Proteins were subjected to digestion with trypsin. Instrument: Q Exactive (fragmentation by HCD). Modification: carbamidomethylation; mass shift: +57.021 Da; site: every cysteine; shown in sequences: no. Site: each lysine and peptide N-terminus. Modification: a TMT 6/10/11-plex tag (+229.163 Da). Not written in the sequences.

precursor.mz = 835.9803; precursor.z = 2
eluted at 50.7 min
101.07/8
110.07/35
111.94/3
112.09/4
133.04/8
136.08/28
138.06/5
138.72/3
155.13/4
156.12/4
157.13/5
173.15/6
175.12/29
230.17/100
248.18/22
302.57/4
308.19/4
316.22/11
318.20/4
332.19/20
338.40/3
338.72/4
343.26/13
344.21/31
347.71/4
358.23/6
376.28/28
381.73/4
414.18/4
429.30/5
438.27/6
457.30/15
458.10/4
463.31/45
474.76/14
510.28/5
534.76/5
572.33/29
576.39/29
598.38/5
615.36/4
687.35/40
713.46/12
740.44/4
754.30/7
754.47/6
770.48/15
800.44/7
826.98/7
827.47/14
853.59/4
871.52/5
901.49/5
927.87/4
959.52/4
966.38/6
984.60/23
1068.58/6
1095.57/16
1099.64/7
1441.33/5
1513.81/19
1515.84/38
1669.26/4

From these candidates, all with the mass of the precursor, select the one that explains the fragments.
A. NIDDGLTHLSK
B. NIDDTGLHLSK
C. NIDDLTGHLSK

Which one? C, NIDDLTGHLSK. Totals of matched b and y ions: 11 for A, 11 for B and 15 for C.

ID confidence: 99%
Interpreted peaks: 110.07 (H immonium), 230.17 (cleaved tag), 316.22 (a(1)), 344.21 (b(1)), 376.28 (y(1)), 429.30 (a(2)), 457.30 (b(2)), 463.31 (y(2)), 572.33 (b(3)), 576.39 (y(3)), 687.35 (b(4)), 713.46 (y(4)), 770.48 (y(5)), 800.44 (b(5)), 826.98 (prec-H2O 2+), 827.47 (prec-NH3 2+), 871.52 (y(6)), 901.49 (b(6)), 984.60 (y(7)), 1095.57 (b(8)), 1099.64 (y(8))